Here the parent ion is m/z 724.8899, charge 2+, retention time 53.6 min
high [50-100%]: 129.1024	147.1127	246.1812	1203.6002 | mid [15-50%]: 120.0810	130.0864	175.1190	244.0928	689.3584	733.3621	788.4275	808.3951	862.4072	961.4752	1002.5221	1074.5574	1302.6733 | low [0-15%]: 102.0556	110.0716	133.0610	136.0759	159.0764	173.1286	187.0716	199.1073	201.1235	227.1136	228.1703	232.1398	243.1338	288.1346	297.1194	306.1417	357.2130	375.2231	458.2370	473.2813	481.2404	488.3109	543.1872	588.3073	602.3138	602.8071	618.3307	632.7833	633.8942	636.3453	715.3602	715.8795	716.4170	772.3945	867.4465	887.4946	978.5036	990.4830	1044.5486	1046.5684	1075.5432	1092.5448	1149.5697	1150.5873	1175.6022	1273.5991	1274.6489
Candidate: ASFVGRN[Deamidated]EVLEVK, 0.98
Mods: deamidation on N7
Molecular formula: C64H105N17O21
Precursor error: -1.3 ppm
Explained intensity: 59%
Observed mass: 1447.765 Da
Order not shown by the fragments: A1-S2, V4-R6
Assigned peaks:
102.0556: imm. E
120.0810: imm. F
129.1024: y1-H2O
130.0864: y1-NH3
147.1127: y1
159.0764: b2
228.1703: y2-H2O
243.1338: internal LE
246.1812: y2
288.1346: b3-H2O
306.1417: b3
357.2130: y3-H2O
375.2231: y3
481.2404: b9^2+
488.3109: y4
618.3307: b6
715.3602: b7-H2O
715.8795: precursor-H2O^2+
716.4170: y6
733.3621: b7
862.4072: b8
961.4752: b9
1046.5684: a10
1074.5574: b10
1175.6022: a11
1203.6002: b11
1302.6733: b12

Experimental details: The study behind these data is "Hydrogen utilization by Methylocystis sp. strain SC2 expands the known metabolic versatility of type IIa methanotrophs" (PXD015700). Source organism: Methylocystis hydrogenophila. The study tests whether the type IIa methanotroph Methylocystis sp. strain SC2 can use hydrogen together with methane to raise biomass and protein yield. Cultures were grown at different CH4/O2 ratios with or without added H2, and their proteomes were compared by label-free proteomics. Sample details: strain: SC2; material: cells. Protein cleavage by trypsin. Note that the instrument was Q Exactive.